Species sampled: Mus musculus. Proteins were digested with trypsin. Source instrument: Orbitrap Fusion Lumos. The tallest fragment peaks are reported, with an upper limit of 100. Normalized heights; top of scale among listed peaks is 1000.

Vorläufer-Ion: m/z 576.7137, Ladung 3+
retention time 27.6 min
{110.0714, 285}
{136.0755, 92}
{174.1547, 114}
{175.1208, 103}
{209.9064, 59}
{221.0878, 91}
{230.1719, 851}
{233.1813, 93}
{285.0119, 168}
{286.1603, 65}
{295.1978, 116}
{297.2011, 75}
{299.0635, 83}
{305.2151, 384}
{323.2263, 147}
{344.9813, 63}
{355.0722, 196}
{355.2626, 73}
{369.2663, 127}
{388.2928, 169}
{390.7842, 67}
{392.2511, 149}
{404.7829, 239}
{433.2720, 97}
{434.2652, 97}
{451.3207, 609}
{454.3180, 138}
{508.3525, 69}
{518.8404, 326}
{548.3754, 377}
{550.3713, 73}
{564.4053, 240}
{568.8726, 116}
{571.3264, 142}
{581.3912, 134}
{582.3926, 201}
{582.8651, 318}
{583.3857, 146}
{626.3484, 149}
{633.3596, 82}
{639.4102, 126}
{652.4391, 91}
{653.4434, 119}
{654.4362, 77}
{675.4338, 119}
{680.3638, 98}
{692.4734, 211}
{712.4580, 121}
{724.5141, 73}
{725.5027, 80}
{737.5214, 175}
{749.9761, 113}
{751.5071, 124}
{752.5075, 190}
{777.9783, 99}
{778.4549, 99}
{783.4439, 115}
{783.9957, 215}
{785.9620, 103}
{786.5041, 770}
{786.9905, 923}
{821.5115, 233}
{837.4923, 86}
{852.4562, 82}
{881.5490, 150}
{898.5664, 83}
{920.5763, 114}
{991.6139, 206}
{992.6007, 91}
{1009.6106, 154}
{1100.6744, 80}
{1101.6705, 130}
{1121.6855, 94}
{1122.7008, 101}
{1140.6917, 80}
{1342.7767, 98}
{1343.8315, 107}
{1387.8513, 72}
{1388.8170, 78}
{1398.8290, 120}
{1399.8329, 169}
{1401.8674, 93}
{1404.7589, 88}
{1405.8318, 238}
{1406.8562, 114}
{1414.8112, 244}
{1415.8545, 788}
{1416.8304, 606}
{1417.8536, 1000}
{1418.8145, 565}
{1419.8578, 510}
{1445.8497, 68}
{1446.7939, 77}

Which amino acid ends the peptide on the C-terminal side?
It is lysine (K).

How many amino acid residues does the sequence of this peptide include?
A total of 7 residues.

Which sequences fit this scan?
[TMTpro]-K[TMTpro]AVEQLK[TMTpro] (confidence 99%)

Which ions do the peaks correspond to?
451.3207  y1
564.4053  y2
692.4734  y3
821.5115  y4
920.5763  y5
991.6139  y6
737.5214  b1
369.2663  b1++
404.7829  b2++
454.3180  b3++
518.8404  b4++
582.8651  b5++
639.4102  b6++
675.4338  y3-NH3
305.2151  intact tag

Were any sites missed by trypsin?
The count is 1, after K1.

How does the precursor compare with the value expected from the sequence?
The calculated value is m/z 576.7115, and the resulting error is +3.8 ppm.

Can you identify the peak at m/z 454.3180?
You are looking at b3++ at m/z 454.3180, which corresponds to the first 3 residues (KAV), charge 2+.